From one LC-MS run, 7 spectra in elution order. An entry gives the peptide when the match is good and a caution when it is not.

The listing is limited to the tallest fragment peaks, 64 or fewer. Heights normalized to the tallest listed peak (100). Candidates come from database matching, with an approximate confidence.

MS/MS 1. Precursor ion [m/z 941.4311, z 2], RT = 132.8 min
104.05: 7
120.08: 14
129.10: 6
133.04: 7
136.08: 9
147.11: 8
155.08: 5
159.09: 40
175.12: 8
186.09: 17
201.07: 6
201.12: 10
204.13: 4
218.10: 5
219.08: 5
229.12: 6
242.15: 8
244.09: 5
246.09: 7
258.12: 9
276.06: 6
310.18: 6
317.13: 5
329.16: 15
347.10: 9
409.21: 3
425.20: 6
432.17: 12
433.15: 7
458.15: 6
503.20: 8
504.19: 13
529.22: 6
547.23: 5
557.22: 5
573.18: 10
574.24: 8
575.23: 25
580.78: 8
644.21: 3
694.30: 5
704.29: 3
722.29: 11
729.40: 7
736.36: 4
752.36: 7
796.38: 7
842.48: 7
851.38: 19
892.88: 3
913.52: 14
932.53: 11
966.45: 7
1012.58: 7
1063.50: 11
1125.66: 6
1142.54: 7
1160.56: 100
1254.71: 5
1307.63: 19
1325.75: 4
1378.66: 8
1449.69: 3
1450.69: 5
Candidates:
1. N[Deamidated]MWAAFPPDVGGNVDYK 0.95
Chemical formula: C86H120N20O26S | Bonds covered: 10 of 16 | Taxon: Homo sapiens | Neutral mass: 1880.848 Da | Order taken from the database: N1-W3, D9-V10, G11-V14
Identified fragments:
104.05: 7 imm(M)
120.08: 14 imm(F)
129.10: 6 y1-H2O
133.04: 7 unknown
136.08: 9 imm(Y)
147.11: 8 y1
155.08: 5 unknown
159.09: 40 imm(W)
175.12: 8 unknown
186.09: 17 unknown
201.07: 6 unknown
201.12: 10 unknown
204.13: 4 unknown
218.10: 5 unknown
219.08: 5 a2
229.12: 6 unknown
242.15: 8 unknown
244.09: 5 unknown
246.09: 7 unknown
258.12: 9 WA internal
276.06: 6 unknown
310.18: 6 y2
317.13: 5 unknown
329.16: 15 WAA internal
347.10: 9 unknown
409.21: 3 PPDV internal
425.20: 6 y3
432.17: 12 unknown
433.15: 7 b3
458.15: 6 unknown
503.20: 8 unknown
504.19: 13 b4
529.22: 6 unknown
547.23: 5 a5
557.22: 5 b5-H2O
573.18: 10 unknown
574.24: 8 unknown
575.23: 25 b5
580.78: 8 y11²⁺
644.21: 3 unknown
694.30: 5 a6
704.29: 3 b6-H2O
722.29: 11 b6
729.40: 7 unknown
736.36: 4 unknown
752.36: 7 y7
796.38: 7 unknown
842.48: 7 unknown
851.38: 19 unknown
892.88: 3 unknown
913.52: 14 unknown
932.53: 11 unknown
966.45: 7 y9
1012.58: 7 unknown
1063.50: 11 y10
1125.66: 6 unknown
1142.54: 7 y11-H2O
1160.56: 100 y11
1254.71: 5 unknown
1307.63: 19 y12
1325.75: 4 unknown
1378.66: 8 y13
1449.69: 3 y14
1450.69: 5 y14+i

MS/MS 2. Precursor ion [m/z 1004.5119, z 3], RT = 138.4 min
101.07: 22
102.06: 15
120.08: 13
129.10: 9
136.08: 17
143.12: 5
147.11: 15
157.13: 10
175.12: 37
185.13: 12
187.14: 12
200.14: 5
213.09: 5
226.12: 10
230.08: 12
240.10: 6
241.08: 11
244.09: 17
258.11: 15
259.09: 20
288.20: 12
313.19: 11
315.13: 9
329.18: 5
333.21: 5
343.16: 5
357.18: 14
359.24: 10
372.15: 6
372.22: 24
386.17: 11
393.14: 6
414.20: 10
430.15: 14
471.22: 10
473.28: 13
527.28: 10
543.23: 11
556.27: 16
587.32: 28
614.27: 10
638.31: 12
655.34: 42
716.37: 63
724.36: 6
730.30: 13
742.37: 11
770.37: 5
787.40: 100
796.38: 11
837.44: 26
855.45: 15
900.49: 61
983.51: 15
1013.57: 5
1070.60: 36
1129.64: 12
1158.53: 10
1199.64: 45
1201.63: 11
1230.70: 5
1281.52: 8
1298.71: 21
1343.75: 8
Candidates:
1. ALQDQVSIQSADAQEQVEGLLAENNALR selected as M+1 0.90
Chemical formula: C125H208N38O48 | Bonds covered: 19 of 27 | Taxon: Homo sapiens | Neutral mass: 3010.514 Da (M+1 peak) | Order taken from the database: A1-L2, D4-Q5, S10-Q16
Identified fragments:
101.07: 22 imm(Q)
102.06: 15 imm(E)
120.08: 13 unknown
129.10: 9 unknown
136.08: 17 unknown
143.12: 5 unknown
147.11: 15 unknown
157.13: 10 a2
175.12: 37 y1
185.13: 12 b2
187.14: 12 unknown
200.14: 5 unknown
213.09: 5 unknown
226.12: 10 unknown
230.08: 12 unknown
240.10: 6 QE-H2O internal
241.08: 11 unknown
244.09: 17 QD internal
258.11: 15 QE internal
259.09: 20 unknown
288.20: 12 y2
313.19: 11 b3
315.13: 9 DAQ internal
329.18: 5 SIQ internal
333.21: 5 unknown
343.16: 5 DQV internal
357.18: 14 LQD internal
359.24: 10 y3
372.15: 6 QDQ internal
372.22: 24 unknown
386.17: 11 QEQ internal
393.14: 6 unknown
414.20: 10 QVEG internal
430.15: 14 unknown
471.22: 10 QDQV internal
473.28: 13 y4
527.28: 10 unknown
543.23: 11 unknown
556.27: 16 b5
587.32: 28 y5
614.27: 10 unknown
638.31: 12 b6-NH3
655.34: 42 b6
716.37: 63 y6
724.36: 6 b7-H2O
730.30: 13 unknown
742.37: 11 b7
770.37: 5 y7-NH3
787.40: 100 y7
796.38: 11 unknown
837.44: 26 b8-H2O
855.45: 15 b8
900.49: 61 y8
983.51: 15 b9
1013.57: 5 y9
1070.60: 36 y10
1129.64: 12 unknown
1158.53: 10 unknown
1199.64: 45 y11
1201.63: 11 unknown
1230.70: 5 unknown
1281.52: 8 unknown
1298.71: 21 y12
1343.75: 8 unknown

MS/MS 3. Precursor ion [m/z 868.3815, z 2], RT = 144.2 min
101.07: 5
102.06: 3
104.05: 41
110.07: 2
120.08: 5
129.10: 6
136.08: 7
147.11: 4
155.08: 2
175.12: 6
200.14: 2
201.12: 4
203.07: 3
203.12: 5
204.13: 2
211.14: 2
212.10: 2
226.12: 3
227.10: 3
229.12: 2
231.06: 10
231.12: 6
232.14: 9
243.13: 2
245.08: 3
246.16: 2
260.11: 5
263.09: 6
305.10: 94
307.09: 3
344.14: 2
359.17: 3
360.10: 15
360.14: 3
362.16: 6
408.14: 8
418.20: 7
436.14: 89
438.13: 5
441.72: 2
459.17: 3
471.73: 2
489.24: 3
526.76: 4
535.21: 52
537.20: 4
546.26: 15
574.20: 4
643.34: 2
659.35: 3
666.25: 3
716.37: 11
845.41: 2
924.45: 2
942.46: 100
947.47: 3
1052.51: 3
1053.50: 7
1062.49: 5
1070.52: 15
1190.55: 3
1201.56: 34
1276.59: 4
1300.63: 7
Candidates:
1. [Acetyl]-MMMVMQPEGLGAGEGR 0.99
Chemical formula: C70H118N20O23S4 | Bonds covered: 13 of 15 | Taxon: Homo sapiens | Neutral mass: 1734.748 Da | Order taken from the database: M1-M2, G13-E14
Identified fragments:
101.07: 5 imm(Q)
102.06: 3 imm(E)
104.05: 41 imm(M)
110.07: 2 unknown
120.08: 5 unknown
129.10: 6 unknown
136.08: 7 unknown
147.11: 4 unknown
155.08: 2 unknown
175.12: 6 y1
200.14: 2 unknown
201.12: 4 unknown
203.07: 3 unknown
203.12: 5 MV-CO internal
204.13: 2 unknown
211.14: 2 unknown
212.10: 2 unknown
226.12: 3 QP internal
227.10: 3 PE internal
229.12: 2 unknown
231.06: 10 unknown
231.12: 6 MV internal
232.14: 9 y2
243.13: 2 unknown
245.08: 3 unknown
246.16: 2 unknown
260.11: 5 MQ internal
263.09: 6 MM internal
305.10: 94 b2
307.09: 3 unknown
344.14: 2 unknown
359.17: 3 VMQ internal
360.10: 15 unknown
360.14: 3 unknown
362.16: 6 MMV internal
408.14: 8 a3
418.20: 7 y4
436.14: 89 b3
438.13: 5 unknown
441.72: 2 unknown
459.17: 3 unknown
471.73: 2 y10²⁺
489.24: 3 y5
526.76: 4 y11-H2O²⁺
535.21: 52 b4
537.20: 4 unknown
546.26: 15 y6
574.20: 4 unknown
643.34: 2 unknown
659.35: 3 y7
666.25: 3 b5
716.37: 11 y8
845.41: 2 y9
924.45: 2 y10-H2O
942.46: 100 y10
947.47: 3 unknown
1052.51: 3 y11-H2O
1053.50: 7 y11-NH3
1062.49: 5 unknown
1070.52: 15 y11
1190.55: 3 unknown
1201.56: 34 y12
1276.59: 4 unknown
1300.63: 7 y13

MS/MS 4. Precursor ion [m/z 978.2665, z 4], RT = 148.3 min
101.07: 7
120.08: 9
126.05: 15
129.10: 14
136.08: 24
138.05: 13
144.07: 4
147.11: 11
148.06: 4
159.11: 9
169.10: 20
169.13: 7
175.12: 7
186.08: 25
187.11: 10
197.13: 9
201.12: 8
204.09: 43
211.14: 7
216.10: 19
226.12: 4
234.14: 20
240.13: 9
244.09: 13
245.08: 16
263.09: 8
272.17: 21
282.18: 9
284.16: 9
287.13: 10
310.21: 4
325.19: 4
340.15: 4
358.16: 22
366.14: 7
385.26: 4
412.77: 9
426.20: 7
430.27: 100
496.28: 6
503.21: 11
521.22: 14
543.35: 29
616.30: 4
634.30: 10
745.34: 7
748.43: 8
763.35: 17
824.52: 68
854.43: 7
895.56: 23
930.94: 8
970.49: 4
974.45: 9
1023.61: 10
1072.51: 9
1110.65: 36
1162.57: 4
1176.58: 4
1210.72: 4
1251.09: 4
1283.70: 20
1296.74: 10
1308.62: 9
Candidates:
1. EDLYLEPQVGHDPAGPAASPVLADGLSVSQAPAILPVSK selected as M+1 0.90
Chemical formula: C175H278N44O57 | Bonds covered: 17 of 38 | Taxon: Homo sapiens | Neutral mass: 3909.037 Da (M+1 peak) | Order taken from the database: E1-D2, P7-A18, P20-V21, L22-L26, S27-V28, P32-I34, P36-V37
Identified fragments:
101.07: 7 imm(Q)
120.08: 9 unknown
126.05: 15 unknown
129.10: 14 y1-H2O
136.08: 24 imm(Y)
138.05: 13 unknown
144.07: 4 unknown
147.11: 11 y1
148.06: 4 unknown
159.11: 9 SV-CO internal
169.10: 20 PA internal
169.13: 7 PV-CO internal
175.12: 7 unknown
186.08: 25 unknown
187.11: 10 SV internal
197.13: 9 PV internal
201.12: 8 LS internal
204.09: 43 unknown
211.14: 7 LP internal
216.10: 19 SQ internal
226.12: 4 PQ internal
234.14: 20 y2
240.13: 9 PAA internal
244.09: 13 ADG internal
245.08: 16 b2
263.09: 8 unknown
272.17: 21 unknown
282.18: 9 PAI internal
284.16: 9 SPV internal
287.13: 10 SQA internal
310.21: 4 PVL internal
325.19: 4 PQV internal
340.15: 4 b3-H2O
358.16: 22 b3
366.14: 7 unknown
385.26: 4 unknown
412.77: 9 y8²⁺
426.20: 7 unknown
430.27: 100 y4
496.28: 6 PVLAD internal
503.21: 11 b4-H2O
521.22: 14 b4
543.35: 29 y5
616.30: 4 b5-H2O
634.30: 10 b5
745.34: 7 b6-H2O
748.43: 8 unknown
763.35: 17 b6
824.52: 68 y8
854.43: 7 unknown
895.56: 23 y9
930.94: 8 b18²⁺
970.49: 4 unknown
974.45: 9 b19²⁺
1023.61: 10 y10
1072.51: 9 b21²⁺
1110.65: 36 y11
1162.57: 4 unknown
1176.58: 4 unknown
1210.72: 4 unknown
1251.09: 4 unknown
1283.70: 20 unknown
1296.74: 10 y13
1308.62: 9 unknown

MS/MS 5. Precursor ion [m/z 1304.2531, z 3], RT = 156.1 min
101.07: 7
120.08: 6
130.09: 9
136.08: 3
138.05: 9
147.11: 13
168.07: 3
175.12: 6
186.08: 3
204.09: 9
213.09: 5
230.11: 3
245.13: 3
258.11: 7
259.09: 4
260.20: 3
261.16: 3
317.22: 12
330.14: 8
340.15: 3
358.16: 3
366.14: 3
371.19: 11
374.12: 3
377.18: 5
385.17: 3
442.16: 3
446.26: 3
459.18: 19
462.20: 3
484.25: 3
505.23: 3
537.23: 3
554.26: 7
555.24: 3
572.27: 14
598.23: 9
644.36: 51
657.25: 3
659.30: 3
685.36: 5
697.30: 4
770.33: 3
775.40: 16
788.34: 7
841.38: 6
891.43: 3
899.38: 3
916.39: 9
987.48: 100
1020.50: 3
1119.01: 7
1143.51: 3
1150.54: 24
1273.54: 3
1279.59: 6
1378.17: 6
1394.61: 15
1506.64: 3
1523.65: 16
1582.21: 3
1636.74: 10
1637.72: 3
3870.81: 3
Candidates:
1. SNQELSEQGTSFSQTC[Carbamidomethyl]LTQFLEDEYPDMPTEGIK selected as M+1 0.90
Chemical formula: C166H253N41O64S2 | Bonds covered: 18 of 33 | Taxon: Homo sapiens | Neutral mass: 3909.737 Da (M+1 peak) | Order taken from the database: S1-Q3, G9-Q14, T15-F20, L21-E22, P26-D27, P29-T30
Identified fragments:
101.07: 7 imm(Q)
120.08: 6 imm(F)
130.09: 9 y1-NH3
136.08: 3 imm(Y)
138.05: 9 unknown
147.11: 13 y1
168.07: 3 unknown
175.12: 6 unknown
186.08: 3 unknown
204.09: 9 unknown
213.09: 5 PD internal
230.11: 3 QT internal
245.13: 3 unknown
258.11: 7 QE internal
259.09: 4 unknown
260.20: 3 y2
261.16: 3 FL internal
317.22: 12 y3
330.14: 8 b3
340.15: 3 LED-H2O internal
358.16: 3 LED internal
366.14: 3 unknown
371.19: 11 QEL internal
374.12: 3 EDE internal
377.18: 5 TQF internal
385.17: 3 PTEG internal
442.16: 3 b4-NH3
446.26: 3 y4
459.18: 19 b4
462.20: 3 unknown
484.25: 3 unknown
505.23: 3 FLED internal
537.23: 3 unknown
554.26: 7 b5-H2O
555.24: 3 b5-NH3
572.27: 14 b5
598.23: 9 unknown
644.36: 51 y6
657.25: 3 unknown
659.30: 3 b6
685.36: 5 unknown
697.30: 4 unknown
770.33: 3 b7-H2O
775.40: 16 y7
788.34: 7 b7
841.38: 6 unknown
891.43: 3 unknown
899.38: 3 b8-NH3
916.39: 9 b8
987.48: 100 y9
1020.50: 3 unknown
1119.01: 7 unknown
1143.51: 3 unknown
1150.54: 24 y10
1273.54: 3 unknown
1279.59: 6 y11
1378.17: 6 unknown
1394.61: 15 y12
1506.64: 3 b14-NH3
1523.65: 16 b14
1582.21: 3 unknown
1636.74: 10 y14
1637.72: 3 unknown
3870.81: 3 unknown

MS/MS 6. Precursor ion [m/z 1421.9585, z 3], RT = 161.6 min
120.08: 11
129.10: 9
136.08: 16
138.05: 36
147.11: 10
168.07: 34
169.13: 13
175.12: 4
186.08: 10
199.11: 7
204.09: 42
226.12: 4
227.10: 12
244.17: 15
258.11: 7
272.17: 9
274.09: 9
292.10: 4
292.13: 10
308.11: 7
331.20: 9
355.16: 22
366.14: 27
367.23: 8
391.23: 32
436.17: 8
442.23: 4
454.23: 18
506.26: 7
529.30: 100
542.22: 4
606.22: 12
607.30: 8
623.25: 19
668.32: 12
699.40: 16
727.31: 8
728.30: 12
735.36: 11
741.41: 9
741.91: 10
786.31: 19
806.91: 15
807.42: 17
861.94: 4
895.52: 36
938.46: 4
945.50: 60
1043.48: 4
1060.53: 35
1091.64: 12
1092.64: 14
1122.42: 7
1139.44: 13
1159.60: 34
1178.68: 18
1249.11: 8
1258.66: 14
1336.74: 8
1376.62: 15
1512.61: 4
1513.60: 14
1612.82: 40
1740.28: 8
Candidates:
1. MAYQEYPNSQNWPEDTN[Deamidated]FC[Carbamidomethyl]FQPEQVVDPIQTDPFK 0.50
2. MAYQEYPNSQNWPEDTNFC[Carbamidomethyl]FQ[Deamidated]PEQVVDPIQTDPFK 0.25
3. MAYQEYPN[Deamidated]SQNWPEDTNFC[Carbamidomethyl]FQPEQVVDPIQTDPFK 0.05
4. MAYQEYPNSQN[Deamidated]WPEDTNFC[Carbamidomethyl]FQPEQVVDPIQTDPFK 0.05
5. other 0.15
Taxon: Homo sapiens | Neutral mass: 4262.854 Da
Identified fragments, taking the likeliest candidate:
120.08: 11 imm(F)
129.10: 9 y1-H2O
136.08: 16 imm(Y)
138.05: 36 unknown
147.11: 10 y1
168.07: 34 unknown
169.13: 13 unknown
175.12: 4 unknown
186.08: 10 unknown
199.11: 7 unknown
204.09: 42 unknown
226.12: 4 unknown
227.10: 12 unknown
244.17: 15 unknown
258.11: 7 unknown
272.17: 9 unknown
274.09: 9 unknown
292.10: 4 unknown
292.13: 10 unknown
308.11: 7 unknown
331.20: 9 unknown
355.16: 22 QPE internal
366.14: 27 unknown
367.23: 8 unknown
391.23: 32 y3
436.17: 8 C[Carbamidomethyl]FQ internal
442.23: 4 QVVD internal
454.23: 18 PEQV internal
506.26: 7 y4
529.30: 100 unknown
542.22: 4 unknown
606.22: 12 b5-NH3
607.30: 8 y5
623.25: 19 b5
668.32: 12 PEQVVD internal
699.40: 16 unknown
727.31: 8 PNSQNW internal
728.30: 12 unknown
735.36: 11 y6
741.41: 9 unknown
741.91: 10 unknown
786.31: 19 b6
806.91: 15 y14²⁺
807.42: 17 y14²⁺+i
861.94: 4 y15-H2O²⁺
895.52: 36 unknown
938.46: 4 unknown
945.50: 60 y8
1043.48: 4 unknown
1060.53: 35 y9
1091.64: 12 unknown
1092.64: 14 unknown
1122.42: 7 unknown
1139.44: 13 unknown
1159.60: 34 y10
1178.68: 18 unknown
1249.11: 8 unknown
1258.66: 14 y11
1336.74: 8 unknown
1376.62: 15 y23²⁺
1512.61: 4 b12
1513.60: 14 unknown
1612.82: 40 y14
1740.28: 8 unknown

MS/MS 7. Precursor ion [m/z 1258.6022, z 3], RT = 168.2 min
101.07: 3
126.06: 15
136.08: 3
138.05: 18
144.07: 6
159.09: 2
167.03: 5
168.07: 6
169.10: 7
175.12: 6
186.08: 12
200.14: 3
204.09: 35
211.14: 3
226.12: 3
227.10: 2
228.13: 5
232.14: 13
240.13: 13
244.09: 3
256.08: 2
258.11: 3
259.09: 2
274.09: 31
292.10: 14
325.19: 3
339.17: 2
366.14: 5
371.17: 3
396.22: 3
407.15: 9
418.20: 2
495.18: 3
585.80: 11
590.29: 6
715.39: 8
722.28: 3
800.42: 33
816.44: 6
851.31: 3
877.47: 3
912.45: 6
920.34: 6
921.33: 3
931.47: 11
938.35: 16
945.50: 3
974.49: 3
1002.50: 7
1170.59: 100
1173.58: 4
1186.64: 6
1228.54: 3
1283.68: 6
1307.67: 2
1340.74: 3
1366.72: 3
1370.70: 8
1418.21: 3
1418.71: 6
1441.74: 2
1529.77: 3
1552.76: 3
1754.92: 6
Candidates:
1. YDQWEESPPLSANAFNPLNASASLPAAMPITAADGR selected as M+1 0.75
2. YDQWEESPPLSANAFNPLN[Deamidated]ASASLPAAMPITAADGR 0.05
3. YDQWEESPPLSAN[Deamidated]AFNPLNASASLPAAMPITAADGR 0.05
4. other 0.15
Taxon: Homo sapiens | Neutral mass: 3772.785 Da (M+1 peak)
Identified fragments, taking the likeliest candidate:
101.07: 3 imm(Q)
126.06: 15 unknown
136.08: 3 imm(Y)
138.05: 18 unknown
144.07: 6 unknown
159.09: 2 imm(W)
167.03: 5 unknown
168.07: 6 unknown
169.10: 7 PA internal
175.12: 6 y1
186.08: 12 unknown
200.14: 3 LN-CO internal
204.09: 35 unknown
211.14: 3 PL internal
226.12: 3 unknown
227.10: 2 unknown
228.13: 5 LN internal
232.14: 13 y2
240.13: 13 PAA internal
244.09: 3 DQ internal
256.08: 2 unknown
258.11: 3 AAD internal
259.09: 2 EE internal
274.09: 31 unknown
292.10: 14 unknown
325.19: 3 NPL internal
339.17: 2 unknown
366.14: 5 unknown
371.17: 3 PAAM internal
396.22: 3 PLNA internal
407.15: 9 b3
418.20: 2 y4
495.18: 3 unknown
585.80: 11 y12²⁺
590.29: 6 y6
715.39: 8 unknown
722.28: 3 b5
800.42: 33 y8
816.44: 6 unknown
851.31: 3 b6
877.47: 3 unknown
912.45: 6 unknown
920.34: 6 b7-H2O
921.33: 3 b7-NH3
931.47: 11 y9
938.35: 16 b7
945.50: 3 unknown
974.49: 3 unknown
1002.50: 7 y10
1170.59: 100 y12
1173.58: 4 unknown
1186.64: 6 unknown
1228.54: 3 unknown
1283.68: 6 y13
1307.67: 2 unknown
1340.74: 3 unknown
1366.72: 3 unknown
1370.70: 8 y14
1418.21: 3 y29²⁺
1418.71: 6 y29²⁺+i
1441.74: 2 y15
1529.77: 3 unknown
1552.76: 3 unknown
1754.92: 6 unknown

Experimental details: In terms of species, the sample is from Homo sapiens. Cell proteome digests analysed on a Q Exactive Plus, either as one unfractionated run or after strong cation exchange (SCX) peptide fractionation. Experimental condition: method: strong cation exchange fractionation; extract: strong cation exchange peptide fraction; fraction: SCX fraction 3. The sample was digested using trypsin. For these spectra the fragmentation method was HCD.